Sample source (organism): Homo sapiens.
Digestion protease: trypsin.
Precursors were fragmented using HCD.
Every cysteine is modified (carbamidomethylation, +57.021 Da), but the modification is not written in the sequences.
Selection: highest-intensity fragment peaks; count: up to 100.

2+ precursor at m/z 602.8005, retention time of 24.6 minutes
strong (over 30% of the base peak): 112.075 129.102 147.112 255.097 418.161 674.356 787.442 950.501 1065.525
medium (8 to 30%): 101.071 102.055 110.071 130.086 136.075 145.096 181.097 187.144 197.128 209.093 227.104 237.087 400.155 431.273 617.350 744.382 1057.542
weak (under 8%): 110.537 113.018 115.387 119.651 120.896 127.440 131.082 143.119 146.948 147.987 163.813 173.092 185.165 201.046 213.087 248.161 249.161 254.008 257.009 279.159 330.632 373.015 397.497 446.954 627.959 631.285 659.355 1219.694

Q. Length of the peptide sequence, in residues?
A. It contains 10 residues.

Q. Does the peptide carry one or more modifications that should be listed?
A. The answer is yes: acetylation on the N-terminus.

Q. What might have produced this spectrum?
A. (+42.01)-PDYLGADQRK, high, 99%

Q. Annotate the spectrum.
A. 674.356 -> y(6), 112.075 -> a(1), 255.097 -> b(2), 950.501 -> y(8), 787.442 -> y(7), 418.161 -> b(3), 1065.525 -> y(9), 129.102 -> y(1)-18, 147.112 -> y(1), 136.075 -> immonium Y, 431.273 -> y(3), 237.087 -> b(2)-18, 130.086 -> y(1)-17, 400.155 -> b(3)-18, 227.104 -> a(2), 101.071 -> immonium Q

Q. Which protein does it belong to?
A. 26S proteasome regulatory subunit 7 (PSMC2, P35998), residues 2 to 11.

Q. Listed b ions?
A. b2 and b3.

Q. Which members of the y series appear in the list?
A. y1, y3, y6, y7, y8 and y9.

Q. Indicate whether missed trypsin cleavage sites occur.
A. 1, C-terminal to R9.